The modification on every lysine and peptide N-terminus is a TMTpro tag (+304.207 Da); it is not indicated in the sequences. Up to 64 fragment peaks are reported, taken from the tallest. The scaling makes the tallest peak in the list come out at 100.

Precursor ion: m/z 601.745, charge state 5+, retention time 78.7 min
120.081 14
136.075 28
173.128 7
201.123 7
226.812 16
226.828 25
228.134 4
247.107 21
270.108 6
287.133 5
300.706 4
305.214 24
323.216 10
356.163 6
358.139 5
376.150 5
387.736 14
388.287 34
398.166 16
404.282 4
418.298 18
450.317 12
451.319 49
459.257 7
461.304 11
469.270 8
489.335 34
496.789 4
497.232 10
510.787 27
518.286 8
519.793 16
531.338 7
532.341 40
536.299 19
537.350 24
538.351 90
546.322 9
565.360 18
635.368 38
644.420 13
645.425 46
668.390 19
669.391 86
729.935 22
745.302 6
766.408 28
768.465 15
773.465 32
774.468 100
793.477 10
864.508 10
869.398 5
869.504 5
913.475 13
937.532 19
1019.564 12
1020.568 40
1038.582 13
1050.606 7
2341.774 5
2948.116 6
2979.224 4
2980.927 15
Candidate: GSSVMFLKPGDQVSVADLNK, probability 0.99
Modified residues: only the fixed ones; Chemical formula: C115[13C]21H225N27[15N]6O39S; Backbone bonds with an ion: 10 of 19
What each peak is:
- 451.32: y1
- 635.37: b4
- 766.41: b5
- 305.21: intact tag
- 729.94: b8^2+
- 536.30: b3
- 565.36: y2
- 120.08: immonium F
- 913.48: b6
- 864.51: y5
- 793.48: y4
- 518.29: b3-18
- 1050.61: y7
Likely interfering peptide: LNLEYTVMSK, 3+, precursor 602.68. Ions: b2 532.34, y2 538.35, b3 645.43, y3 669.39, y4 768.47, b4 774.47, y5 869.50, b5 937.53, b6 1038.58

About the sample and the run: The sample was digested using trypsin. Instrument of acquisition: Orbitrap Fusion Lumos.